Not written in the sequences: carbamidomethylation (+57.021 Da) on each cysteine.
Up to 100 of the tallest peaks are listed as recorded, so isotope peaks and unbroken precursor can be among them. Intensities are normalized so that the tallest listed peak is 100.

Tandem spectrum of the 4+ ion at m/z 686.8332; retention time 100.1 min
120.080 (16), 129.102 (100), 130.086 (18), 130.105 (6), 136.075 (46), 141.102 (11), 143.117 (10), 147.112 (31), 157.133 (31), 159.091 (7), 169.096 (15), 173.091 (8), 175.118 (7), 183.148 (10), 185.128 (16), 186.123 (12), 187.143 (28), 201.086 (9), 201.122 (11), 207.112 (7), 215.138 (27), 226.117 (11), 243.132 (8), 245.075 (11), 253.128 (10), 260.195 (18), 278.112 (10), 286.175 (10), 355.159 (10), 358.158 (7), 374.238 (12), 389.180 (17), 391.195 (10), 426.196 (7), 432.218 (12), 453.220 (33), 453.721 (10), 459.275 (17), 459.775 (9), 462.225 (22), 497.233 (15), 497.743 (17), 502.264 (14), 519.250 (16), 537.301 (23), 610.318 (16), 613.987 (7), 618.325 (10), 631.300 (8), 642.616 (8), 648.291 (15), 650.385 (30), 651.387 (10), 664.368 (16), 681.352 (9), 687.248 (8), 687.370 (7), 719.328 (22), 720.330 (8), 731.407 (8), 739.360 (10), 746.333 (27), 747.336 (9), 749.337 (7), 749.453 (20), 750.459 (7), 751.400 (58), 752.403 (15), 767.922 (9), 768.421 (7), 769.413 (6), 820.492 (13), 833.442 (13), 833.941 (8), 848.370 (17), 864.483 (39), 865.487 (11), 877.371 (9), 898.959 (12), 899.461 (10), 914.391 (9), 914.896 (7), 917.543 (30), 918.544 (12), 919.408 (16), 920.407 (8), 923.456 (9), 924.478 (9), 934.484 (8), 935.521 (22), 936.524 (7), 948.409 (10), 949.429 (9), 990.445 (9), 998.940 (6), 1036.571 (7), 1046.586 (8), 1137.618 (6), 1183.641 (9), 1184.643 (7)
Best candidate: YD[Dehydrated]KIEDMAMMTHLHEPAVLYNLK (85%)
Chemical formula: C123H190N30O35S3; Calculated monoisotopic mass: 2743.3172 Da; Intensity explained: 43%; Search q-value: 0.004; Observed mass: 2743.304 Da
Annotation: 129.10 y1-H2O; 136.08 imm. Y; 147.11 y1; 650.39 y5; 917.54 y8; 746.33 b6; 537.30 y4; 749.45 y6; 260.20 y2; 130.09 y1-NH3; 459.28 y8++; 389.18 b3; 502.26 b4; 820.49 y7; 833.44 y14++; 918.54 y8 isotope; 374.24 y3; 898.96 y15++; 899.46 y15++ isotope; 391.20 int(LYN); 651.39 y5 isotope; 948.41 b8; 747.34 b6 isotope; 459.78 y8++ isotope; 1183.64 y10; 877.37 b7; 767.92 y13++; 914.39 b15++; 934.48 y16++; 631.30 b5; 833.94 y14++ isotope; 1046.59 y9; 1184.64 y10 isotope; 914.90 b15++ isotope; 358.16 int(IED); 750.46 y6 isotope; 768.42 y13++ isotope; 130.11 y1-H2O isotope

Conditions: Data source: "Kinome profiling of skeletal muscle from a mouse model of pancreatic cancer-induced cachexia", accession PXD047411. The sample was prepared from Mus musculus. The study examines how pancreatic cancer-induced cachexia changes the active kinome of skeletal muscle. Mice received orthotopic pancreatic cancer cells or a sham surgery. Quadriceps muscle was collected when tumour-bearing mice showed cachexia and was profiled by kinase inhibitor bead enrichment and LC-MS/MS. Experimental condition: strain: C57BL/6J; material: quadriceps muscle; extract: multiplexed kinase inhibitor bead enrichment. Proteins were digested with trypsin. Run on Q Exactive HF, fragmented with HCD.